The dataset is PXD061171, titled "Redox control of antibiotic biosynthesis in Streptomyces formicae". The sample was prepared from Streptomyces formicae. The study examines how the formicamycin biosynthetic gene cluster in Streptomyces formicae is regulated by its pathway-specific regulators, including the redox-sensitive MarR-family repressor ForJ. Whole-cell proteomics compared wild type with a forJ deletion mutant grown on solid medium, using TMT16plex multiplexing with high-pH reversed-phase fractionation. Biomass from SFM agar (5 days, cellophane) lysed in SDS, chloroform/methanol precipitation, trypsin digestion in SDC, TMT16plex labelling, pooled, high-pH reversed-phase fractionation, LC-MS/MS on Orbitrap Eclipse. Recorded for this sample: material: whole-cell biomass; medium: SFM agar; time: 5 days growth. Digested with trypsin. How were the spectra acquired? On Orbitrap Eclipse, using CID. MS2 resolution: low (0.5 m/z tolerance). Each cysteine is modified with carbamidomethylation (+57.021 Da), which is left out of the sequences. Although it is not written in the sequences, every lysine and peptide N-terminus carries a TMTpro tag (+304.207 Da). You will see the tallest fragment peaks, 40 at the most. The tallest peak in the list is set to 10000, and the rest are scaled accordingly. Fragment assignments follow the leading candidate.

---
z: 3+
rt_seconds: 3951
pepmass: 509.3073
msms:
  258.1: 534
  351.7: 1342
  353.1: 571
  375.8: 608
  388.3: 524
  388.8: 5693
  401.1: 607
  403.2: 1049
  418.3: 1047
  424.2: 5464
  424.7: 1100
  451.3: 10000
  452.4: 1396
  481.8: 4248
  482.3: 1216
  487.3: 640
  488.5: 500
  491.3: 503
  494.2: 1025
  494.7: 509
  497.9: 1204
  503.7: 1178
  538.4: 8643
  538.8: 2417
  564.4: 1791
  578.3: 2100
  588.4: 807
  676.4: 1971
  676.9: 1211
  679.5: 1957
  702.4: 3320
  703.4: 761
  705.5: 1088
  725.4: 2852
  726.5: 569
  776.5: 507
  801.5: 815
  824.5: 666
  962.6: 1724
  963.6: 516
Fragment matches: 451.3 is y1, 564.4 is y2, 679.5 is y3, 375.8 is y4(2+), 705.5 is b4, 353.1 is b4(2+), 776.5 is b5, 388.8 is b5(2+), 424.2 is b6(2+), 962.6 is b7, 481.8 is b7(2+), 538.4 is b8(2+), 452.4 is y1 iso1, 963.6 is b7 iso1
Shortlist:
#1 SELAAADLK (0.99)
Modifications: only the fixed ones; Matched intensity: 59%; Cleavages seen: 5 of 8; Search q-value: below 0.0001; From protein: Histidine N-alpha-methyltransferase (egtD, A0A291QLZ0); Location: 292-300; Residues the ladder does not order: S1-A4